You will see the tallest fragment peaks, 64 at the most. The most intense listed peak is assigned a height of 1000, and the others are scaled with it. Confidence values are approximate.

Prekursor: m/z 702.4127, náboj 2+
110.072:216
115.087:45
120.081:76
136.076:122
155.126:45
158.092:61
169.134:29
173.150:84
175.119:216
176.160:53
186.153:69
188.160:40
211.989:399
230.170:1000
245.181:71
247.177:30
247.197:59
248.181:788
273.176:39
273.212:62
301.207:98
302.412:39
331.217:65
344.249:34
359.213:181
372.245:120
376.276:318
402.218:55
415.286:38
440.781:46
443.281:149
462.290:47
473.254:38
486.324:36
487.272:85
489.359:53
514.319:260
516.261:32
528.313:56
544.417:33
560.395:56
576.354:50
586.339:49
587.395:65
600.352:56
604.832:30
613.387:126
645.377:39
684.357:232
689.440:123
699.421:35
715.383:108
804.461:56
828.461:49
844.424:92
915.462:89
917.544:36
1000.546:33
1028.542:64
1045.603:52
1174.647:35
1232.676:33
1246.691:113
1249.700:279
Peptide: [+229.1629]-EQLDEALK[+229.1629]
P(correct): 0.99
Elemental formula: C56[13C]8H108N12[15N]2O20
Explained intensity: 34%
Cleavages seen: 7 of 7
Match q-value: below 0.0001
Labelled peaks: [(376.276, "y1"), (489.359, "y2"), (560.395, "y3"), (689.440, "y4"), (804.461, "y5"), (917.544, "y6"), (1045.603, "y7"), (359.213, "b1"), (487.272, "b2"), (600.352, "b3"), (715.383, "b4"), (844.424, "b5"), (915.462, "b6"), (1028.542, "b7"), (331.217, "a1"), (1000.546, "a7"), (230.170, "whole tag")]

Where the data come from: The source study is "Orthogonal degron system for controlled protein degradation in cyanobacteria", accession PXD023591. Species sampled: Synechococcus elongatus PCC 7942 = FACHB-805. Sample conditions: strain: PCC 7942; method: TMT labelling, nanoLC-MS/MS Q Exactive HF-X, HCD DDA; mixed conditions: uninduced, 2 h induced, 4 h induced degron system (3 replicates each). For digestion, trypsin was used.